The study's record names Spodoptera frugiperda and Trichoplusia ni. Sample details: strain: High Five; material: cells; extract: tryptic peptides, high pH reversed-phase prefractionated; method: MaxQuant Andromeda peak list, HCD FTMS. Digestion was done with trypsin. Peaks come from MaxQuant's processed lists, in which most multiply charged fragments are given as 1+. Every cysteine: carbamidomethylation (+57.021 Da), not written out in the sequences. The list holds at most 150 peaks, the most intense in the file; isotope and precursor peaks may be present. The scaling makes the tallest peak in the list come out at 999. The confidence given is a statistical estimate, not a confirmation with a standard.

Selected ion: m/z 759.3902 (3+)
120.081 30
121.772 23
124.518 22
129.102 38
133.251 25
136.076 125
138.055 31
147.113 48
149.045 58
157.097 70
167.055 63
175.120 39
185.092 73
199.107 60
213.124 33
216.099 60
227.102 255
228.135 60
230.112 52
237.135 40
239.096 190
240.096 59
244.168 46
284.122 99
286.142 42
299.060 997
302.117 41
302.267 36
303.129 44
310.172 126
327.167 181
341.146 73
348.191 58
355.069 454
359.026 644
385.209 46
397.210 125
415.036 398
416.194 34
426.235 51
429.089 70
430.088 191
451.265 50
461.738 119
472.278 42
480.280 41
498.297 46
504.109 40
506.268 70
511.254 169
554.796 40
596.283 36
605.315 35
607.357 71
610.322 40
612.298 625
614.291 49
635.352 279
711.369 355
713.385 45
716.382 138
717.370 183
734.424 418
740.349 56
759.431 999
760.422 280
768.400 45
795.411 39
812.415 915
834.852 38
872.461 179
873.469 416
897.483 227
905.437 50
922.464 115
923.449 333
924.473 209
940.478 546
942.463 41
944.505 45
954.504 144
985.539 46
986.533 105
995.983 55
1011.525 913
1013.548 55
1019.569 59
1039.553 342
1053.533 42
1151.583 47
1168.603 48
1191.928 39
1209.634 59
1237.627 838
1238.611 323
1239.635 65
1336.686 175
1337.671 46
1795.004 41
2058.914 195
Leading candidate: SPTVLHVYGGPEVQTVTNSYK (confidence 99%)
Modifications: none
Formula: C102H158N26O33
Calculated mass: 2275.1485 Da
Precursor error: +0.1 ppm
Explained intensity: 51%
Backbone bonds with an ion: 19 of 20
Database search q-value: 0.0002
Precursor neutral mass: 2275.149 Da
What each peak is: y1-H2O = 129.102, Y immonium = 136.076, y1 = 147.113, a2 = 157.097, b2 = 185.092, y3++ = 199.107, internal TN = 216.099, internal PE = 227.102, internal VQ = 228.135, internal QT = 230.112, internal HV = 237.135, internal GPE = 284.122, b3 = 286.142, internal TNS = 303.129, y2 = 310.172, internal GGPE = 341.146, b4 = 385.209, y3 = 397.210, internal TVLH = 451.265, y8-H2O++ = 461.738, b5-H2O = 480.280, b5 = 498.297, b10++ = 506.268, y4 = 511.254, b11++ = 554.796, a6 = 607.357, y5 = 612.298, b6 = 635.352, y6 = 711.369, b7 = 734.424, y7 = 812.415, b8 = 897.483, y8-H2O = 922.464, y8-NH3 = 923.449, y8 = 940.478, b9 = 954.504, b10 = 1011.525, y9 = 1039.553, y10 = 1168.603, a12 = 1209.634, b12 = 1237.627, b13 = 1336.686